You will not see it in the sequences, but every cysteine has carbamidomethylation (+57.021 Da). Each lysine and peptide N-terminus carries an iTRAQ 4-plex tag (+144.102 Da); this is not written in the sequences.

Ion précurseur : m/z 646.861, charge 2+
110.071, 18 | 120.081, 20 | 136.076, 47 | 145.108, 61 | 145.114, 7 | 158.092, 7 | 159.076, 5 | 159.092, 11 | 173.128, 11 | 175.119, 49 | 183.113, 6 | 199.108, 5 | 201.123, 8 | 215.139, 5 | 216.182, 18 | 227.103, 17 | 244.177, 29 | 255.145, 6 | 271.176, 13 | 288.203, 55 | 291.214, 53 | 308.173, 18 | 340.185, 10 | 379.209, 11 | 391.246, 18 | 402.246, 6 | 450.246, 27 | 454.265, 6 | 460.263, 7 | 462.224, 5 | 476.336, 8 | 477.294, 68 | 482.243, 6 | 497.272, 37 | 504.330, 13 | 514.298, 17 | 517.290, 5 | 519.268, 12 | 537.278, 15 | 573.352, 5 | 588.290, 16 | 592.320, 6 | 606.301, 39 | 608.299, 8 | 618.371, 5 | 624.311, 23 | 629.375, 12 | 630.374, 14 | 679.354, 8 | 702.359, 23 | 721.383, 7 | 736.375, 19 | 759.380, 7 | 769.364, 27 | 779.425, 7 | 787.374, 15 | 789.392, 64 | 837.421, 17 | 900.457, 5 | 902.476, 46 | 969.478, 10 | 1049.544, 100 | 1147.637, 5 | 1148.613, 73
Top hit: VFLSGMPELR 99%
PTMs: only the fixed ones
Calculated monoisotopic mass: 1291.7080 Da
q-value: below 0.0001
Neutral mass: 1291.707 Da
Fragment ions: immonium F 120.081 | cleaved tag 145.108 | y1-NH3+ 158.092 | internal-LS-CO 173.128 | y1+ 175.119 | internal-LS-H2O 183.113 | internal-PE-CO 199.108 | internal-LS 201.123 | a1+ 216.182 | internal-PE 227.103 | b1+ 244.177 | y2-NH3+ 271.176 | y2+ 288.203 | internal-PEL 340.185 | b2+ 391.246 | a3+ 476.336 | y4-NH3+ 497.272 | b3+ 504.330 | y4+ 514.298 | b4-H2O+ 573.352 | b5-H2O+ 630.374 | y6+ 702.359 | b6+ 779.425 | y7+ 789.392 | y8+ 902.476 | y9+ 1049.544

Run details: Material from Mus musculus was analysed. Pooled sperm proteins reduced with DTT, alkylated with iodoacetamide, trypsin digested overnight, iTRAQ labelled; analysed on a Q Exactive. The proteins were cleaved with trypsin. Acquisition was done on Q Exactive.